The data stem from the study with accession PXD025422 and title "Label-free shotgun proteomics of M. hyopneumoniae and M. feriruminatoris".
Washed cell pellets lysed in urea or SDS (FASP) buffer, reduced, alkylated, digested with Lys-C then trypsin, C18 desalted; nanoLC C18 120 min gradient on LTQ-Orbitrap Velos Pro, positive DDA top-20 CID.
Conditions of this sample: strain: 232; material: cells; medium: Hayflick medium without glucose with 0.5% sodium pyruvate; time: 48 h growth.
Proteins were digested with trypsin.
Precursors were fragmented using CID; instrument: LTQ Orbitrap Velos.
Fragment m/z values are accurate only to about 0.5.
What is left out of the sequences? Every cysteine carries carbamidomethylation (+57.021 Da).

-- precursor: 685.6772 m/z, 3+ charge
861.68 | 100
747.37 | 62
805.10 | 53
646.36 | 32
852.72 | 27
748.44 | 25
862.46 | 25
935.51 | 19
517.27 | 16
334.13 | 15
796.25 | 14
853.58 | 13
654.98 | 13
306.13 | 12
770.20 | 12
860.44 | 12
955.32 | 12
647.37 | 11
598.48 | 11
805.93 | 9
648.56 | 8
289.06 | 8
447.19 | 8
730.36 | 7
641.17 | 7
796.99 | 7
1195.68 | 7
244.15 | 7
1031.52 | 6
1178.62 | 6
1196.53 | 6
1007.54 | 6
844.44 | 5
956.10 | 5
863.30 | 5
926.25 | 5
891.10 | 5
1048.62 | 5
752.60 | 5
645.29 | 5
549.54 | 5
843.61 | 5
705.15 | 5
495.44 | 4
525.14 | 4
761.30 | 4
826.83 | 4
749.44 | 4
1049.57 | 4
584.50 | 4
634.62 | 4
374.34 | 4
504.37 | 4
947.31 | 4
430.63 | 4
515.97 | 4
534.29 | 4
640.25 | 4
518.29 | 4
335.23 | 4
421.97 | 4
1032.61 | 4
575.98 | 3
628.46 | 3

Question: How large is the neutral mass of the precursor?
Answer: 2054.010 Da, where the mass equals 3 times (m/z − 1.00728).

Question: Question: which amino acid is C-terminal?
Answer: Residue: lysine (K).

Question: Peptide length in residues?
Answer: Its length is 16 residues.

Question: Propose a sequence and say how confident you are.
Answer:
- WFISQKEEFLTENQQK	confident, 99%

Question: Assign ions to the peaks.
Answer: 517.27 y4 | 646.36 y5 | 747.37 y6 | 860.44 y7 | 1007.54 y8 | 504.37 y8++ | 805.10 y13++ | 861.68 y14++ | 334.13 b2 | 447.19 b3 | 534.29 b4 | 1048.62 b8 | 1195.68 b9 | 598.48 b9++ | 654.98 b10++ | 770.20 b12++ | 826.83 b13++ | 891.10 b14++ | 955.32 b15++ | 730.36 y6-NH3 | 645.29 b5-NH3 | 1031.52 b8-NH3 | 306.13 a2 | 518.29 y4 isotope | 647.37 y5 isotope | 748.44 y6 isotope | 1032.61 b8-NH3 isotope | 1196.53 b9 isotope

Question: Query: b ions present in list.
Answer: b2, b3, b4, b8, b9, b10, b12, b13, b14 and b15.